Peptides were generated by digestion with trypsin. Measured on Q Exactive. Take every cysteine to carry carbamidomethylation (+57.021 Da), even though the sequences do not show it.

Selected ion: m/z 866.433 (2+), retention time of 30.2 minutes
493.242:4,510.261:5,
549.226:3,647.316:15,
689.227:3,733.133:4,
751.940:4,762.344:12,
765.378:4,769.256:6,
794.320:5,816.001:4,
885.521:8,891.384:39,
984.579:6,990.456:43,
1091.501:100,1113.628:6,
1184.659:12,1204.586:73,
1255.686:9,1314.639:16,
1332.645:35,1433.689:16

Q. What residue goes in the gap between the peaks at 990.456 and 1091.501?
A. The residue matching the gap of 101.045 is threonine (T), residue mass 101.048.

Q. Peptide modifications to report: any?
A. No, there is none to report.

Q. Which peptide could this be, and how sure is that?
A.
1. LNATQLTVEDNAEASR: very high

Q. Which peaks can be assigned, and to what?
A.
647.316,y6
762.344,y7
891.384,y8
990.456,y9
1091.501,y10
1204.586,y11
1314.639,y12-H2O
1332.645,y12
1433.689,y13

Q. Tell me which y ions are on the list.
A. y6, y7, y8, y9, y10, y11, y12 and y13.

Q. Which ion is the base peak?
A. m/z 1091.501 is due to y10, that is, the last 10 residues (TVEDNAEASR), charge 1+.

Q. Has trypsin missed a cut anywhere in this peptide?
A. Zero missed sites.